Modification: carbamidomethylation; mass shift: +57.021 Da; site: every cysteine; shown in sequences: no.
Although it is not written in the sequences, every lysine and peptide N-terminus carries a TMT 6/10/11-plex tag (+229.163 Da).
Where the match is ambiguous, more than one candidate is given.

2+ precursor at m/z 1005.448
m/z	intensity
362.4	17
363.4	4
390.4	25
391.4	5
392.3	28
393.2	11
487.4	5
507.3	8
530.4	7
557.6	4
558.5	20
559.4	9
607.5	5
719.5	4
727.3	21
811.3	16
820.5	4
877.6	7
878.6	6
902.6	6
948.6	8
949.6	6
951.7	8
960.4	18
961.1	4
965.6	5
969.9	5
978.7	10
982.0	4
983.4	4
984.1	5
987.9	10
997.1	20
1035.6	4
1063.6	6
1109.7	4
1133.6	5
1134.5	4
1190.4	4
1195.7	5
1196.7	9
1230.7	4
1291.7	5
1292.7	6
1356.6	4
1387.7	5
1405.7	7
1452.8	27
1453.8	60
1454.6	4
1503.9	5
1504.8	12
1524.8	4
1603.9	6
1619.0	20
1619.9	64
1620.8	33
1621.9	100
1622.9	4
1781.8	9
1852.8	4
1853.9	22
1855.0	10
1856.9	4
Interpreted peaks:
392.3,y3 +CGR
507.3,y4 +D
719.5,y6 +LV
820.5,y7 +T
877.6,y8 +G
948.6,y9 +A
1195.7,y11 +SC
1452.8,y13 +PC
727.3,y13^2
811.3,y15^2 +PA
390.4,b1 +C
487.4,b2 +P
558.5,b3 +A
902.6,b6 +PCS
1133.6,b8 +CA
1291.7,b10 +GT
1503.9,b12 +LV
1619.0,b13 +D
1603.9,y15-NH3
362.4,a1
530.4,a3
391.4,b1 13C
559.4,b3 13C
949.6,y9 13C
1134.5,b8 13C
Matches:
- CPAPCSCAGTLVDCGR 99%
Modifications: only the fixed ones | Calculated monoisotopic mass: 2008.8790 Da | Share of listed intensity explained: 35% | Bond coverage: 11 of 15 | Source protein: Platelet glycoprotein Ib beta chain (Gp1bb, P56400) | Taxon: Mus musculus | Observed mass: 2008.881 Da | Termini: one end was not made by the enzyme | Stretches of unproven order: P4-C5, L11-V12, C14-R16

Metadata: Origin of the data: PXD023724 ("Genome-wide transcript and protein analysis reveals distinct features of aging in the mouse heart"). Sample source (organism): Mus musculus. Digestion was done with trypsin. Instrument used: Orbitrap Fusion. Fragmentation used: CID. The fragment scans are low resolution (about ±0.5 m/z).